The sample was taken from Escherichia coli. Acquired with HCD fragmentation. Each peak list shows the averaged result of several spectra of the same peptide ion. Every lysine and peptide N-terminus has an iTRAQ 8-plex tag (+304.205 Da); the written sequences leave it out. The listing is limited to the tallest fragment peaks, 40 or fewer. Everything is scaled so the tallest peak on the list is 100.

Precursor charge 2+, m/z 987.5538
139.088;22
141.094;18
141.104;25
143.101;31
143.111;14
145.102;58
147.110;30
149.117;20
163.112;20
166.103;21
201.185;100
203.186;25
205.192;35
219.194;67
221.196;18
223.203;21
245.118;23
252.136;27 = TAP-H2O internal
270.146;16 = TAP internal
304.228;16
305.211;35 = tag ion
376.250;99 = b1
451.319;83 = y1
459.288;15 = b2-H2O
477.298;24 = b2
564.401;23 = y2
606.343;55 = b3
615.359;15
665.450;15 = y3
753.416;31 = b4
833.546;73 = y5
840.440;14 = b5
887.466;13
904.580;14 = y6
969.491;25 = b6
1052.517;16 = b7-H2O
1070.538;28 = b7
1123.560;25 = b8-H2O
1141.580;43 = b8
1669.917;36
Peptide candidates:
1. ATEFSETAPATLK: 0.99
Backbone bonds with an ion: 11 of 12
Source protein: Phosphoglycerate kinase (pgk, P0A799)
Organism: Escherichia coli
Stretches of unproven order: P9-A10